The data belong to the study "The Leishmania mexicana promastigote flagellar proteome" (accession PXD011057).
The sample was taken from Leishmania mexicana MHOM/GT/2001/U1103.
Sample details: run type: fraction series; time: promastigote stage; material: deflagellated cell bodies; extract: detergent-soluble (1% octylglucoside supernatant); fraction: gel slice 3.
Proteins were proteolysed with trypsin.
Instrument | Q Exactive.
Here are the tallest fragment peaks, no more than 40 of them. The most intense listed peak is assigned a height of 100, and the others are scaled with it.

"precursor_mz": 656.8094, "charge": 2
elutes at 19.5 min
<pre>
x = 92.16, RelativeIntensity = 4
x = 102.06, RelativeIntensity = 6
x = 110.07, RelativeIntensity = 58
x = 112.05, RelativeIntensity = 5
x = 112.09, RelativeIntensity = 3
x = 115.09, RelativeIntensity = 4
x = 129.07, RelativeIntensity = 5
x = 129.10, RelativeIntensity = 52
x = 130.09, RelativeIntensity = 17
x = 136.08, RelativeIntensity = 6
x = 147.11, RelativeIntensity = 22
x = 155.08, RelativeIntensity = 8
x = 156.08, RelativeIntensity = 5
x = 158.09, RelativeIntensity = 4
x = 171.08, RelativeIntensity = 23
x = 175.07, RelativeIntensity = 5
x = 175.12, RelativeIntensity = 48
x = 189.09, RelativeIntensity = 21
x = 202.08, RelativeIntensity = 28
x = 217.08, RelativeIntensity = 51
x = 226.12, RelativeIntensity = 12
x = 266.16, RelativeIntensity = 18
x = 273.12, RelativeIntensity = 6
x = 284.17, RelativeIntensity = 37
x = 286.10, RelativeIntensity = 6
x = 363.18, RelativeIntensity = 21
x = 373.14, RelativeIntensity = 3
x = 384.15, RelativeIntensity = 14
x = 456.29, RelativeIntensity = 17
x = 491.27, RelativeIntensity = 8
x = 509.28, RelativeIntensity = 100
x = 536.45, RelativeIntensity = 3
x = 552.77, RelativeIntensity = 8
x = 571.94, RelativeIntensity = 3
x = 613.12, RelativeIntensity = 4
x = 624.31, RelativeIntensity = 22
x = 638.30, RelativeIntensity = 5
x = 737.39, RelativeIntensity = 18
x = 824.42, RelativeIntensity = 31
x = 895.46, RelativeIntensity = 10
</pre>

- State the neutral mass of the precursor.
  1311.604 Da [(m/z − 1.00728) × 2].

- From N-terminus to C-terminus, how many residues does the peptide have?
  The peptide has 12 residues.

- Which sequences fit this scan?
  TDSNASLDPQHK
ID confidence: high

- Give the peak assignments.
  imm. H (110.07) | y1-H2O (129.10) | y1-NH3 (130.09) | y1 (147.11) | a2 (189.09) | internal-SN (202.08) | b2 (217.08) | internal-PQ (226.12) | y2-H2O (266.16) | internal-SNA (273.12) | y2 (284.17) | b3-H2O (286.10) | internal-PQH (363.18) | y4-H2O (491.27) | y4 (509.28) | y5 (624.31) | y6 (737.39) | y7 (824.42) | y8 (895.46)